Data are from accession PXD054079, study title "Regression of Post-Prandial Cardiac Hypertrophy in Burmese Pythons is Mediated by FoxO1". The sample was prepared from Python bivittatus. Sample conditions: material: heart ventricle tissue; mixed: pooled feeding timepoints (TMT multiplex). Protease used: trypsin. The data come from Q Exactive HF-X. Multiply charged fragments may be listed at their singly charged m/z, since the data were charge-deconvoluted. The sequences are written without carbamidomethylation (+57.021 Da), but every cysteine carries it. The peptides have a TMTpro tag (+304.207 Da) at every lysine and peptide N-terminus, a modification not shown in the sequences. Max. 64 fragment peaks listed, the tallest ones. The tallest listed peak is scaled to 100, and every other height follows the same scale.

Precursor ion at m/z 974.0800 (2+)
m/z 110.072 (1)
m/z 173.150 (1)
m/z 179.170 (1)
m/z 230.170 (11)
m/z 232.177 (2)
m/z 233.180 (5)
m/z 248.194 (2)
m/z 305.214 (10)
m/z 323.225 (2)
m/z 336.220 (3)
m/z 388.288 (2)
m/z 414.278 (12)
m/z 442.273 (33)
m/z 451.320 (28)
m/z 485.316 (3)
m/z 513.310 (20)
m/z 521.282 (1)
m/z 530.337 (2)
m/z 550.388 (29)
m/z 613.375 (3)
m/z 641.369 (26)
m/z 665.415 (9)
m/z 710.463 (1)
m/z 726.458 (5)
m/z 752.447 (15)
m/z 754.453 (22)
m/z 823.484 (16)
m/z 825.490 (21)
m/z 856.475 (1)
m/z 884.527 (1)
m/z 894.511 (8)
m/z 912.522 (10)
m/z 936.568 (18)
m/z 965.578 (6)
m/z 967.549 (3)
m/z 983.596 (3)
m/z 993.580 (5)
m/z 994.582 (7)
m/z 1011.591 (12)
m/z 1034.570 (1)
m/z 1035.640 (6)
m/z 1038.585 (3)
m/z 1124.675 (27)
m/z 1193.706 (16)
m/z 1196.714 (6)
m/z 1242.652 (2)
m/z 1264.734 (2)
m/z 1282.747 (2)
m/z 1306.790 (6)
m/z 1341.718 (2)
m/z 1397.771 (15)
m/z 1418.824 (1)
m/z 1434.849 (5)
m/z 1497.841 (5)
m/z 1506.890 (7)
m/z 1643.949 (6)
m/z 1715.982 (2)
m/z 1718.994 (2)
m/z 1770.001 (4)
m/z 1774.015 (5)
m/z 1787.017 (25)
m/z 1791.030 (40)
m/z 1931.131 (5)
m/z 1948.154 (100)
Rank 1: HAQLASVLASDVK (99%)
Theoretical neutral mass: 1946.1446 Da | Precursor error: +0.4 ppm | Explained intensity: 59% | Bonds covered: 12 of 12 | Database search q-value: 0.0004 | Source protein: Nebulette isoform X1 (NEBL, A0A9F2NVJ8) | Protein positions: 253-265 | Organism: Python bivittatus | Precursor neutral mass: 1946.145 Da
Peak annotations: imm H 110.072, cleaved tag 305.214, a1 414.278, b1 442.273, y1 451.320, a2 485.316, b2 513.310, y2 550.388, a3 613.375, b3 641.369, y3 665.415, a4 726.458, y4 752.447, b4 754.453, y5 823.484, b5 825.490, a6 884.527, b6-H2O 894.511, b6 912.522, y6 936.568, a7 983.596, b7-H2O 993.580, b7 1011.591, y7 1035.640, b8 1124.675, y9 1193.706, b10-H2O 1264.734, b10 1282.747, y10 1306.790, b11 1397.771, y11 1434.849